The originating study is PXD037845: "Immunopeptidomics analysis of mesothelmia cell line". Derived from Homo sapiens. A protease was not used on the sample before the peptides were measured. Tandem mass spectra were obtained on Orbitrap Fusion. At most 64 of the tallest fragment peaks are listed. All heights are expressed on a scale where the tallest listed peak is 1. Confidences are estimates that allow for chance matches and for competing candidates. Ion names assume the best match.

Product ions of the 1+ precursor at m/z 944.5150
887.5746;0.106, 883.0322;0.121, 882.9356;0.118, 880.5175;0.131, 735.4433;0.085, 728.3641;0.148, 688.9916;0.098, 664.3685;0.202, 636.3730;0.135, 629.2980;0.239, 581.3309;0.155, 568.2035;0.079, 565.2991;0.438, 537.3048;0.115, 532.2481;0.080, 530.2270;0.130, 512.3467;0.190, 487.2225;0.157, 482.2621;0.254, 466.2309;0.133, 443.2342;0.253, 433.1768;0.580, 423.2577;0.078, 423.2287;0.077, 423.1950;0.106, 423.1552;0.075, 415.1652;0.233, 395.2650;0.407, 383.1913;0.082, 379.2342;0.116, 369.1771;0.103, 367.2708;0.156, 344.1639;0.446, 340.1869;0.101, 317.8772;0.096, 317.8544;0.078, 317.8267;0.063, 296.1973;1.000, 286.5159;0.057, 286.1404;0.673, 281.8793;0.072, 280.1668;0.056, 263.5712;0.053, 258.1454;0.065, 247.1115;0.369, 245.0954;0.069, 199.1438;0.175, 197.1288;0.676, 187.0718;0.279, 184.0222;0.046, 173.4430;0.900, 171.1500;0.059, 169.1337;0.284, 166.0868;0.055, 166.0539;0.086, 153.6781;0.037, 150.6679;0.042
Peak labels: 512.3467: y5; 187.0718: b2; 286.1404: b3; 433.1768: b4; 530.2270: b5; 629.2980: b6; 728.3641: b7; 199.1438: y2-H2O; 369.1771: b4-CH4SO; 415.1652: b4-H2O; 466.2309: b5-CH4SO; 565.2991: b6-CH4SO; 664.3685: b7-CH4SO; 258.1454: a3; 880.5175: p-CH4SO; 296.1973: int. PVV; 344.1639: int. VM(ox)P; 395.2650: int. PVVV; 443.2342: int. VM(ox)PV
Assignment: GEVM(ox)PVVVV, probability 99%
Chemical formula: C42H73N9O13S
Error: +3.0 ppm
Explained intensity: 52%
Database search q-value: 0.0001
Taxon: Homo sapiens
Order taken from the database: G1-E2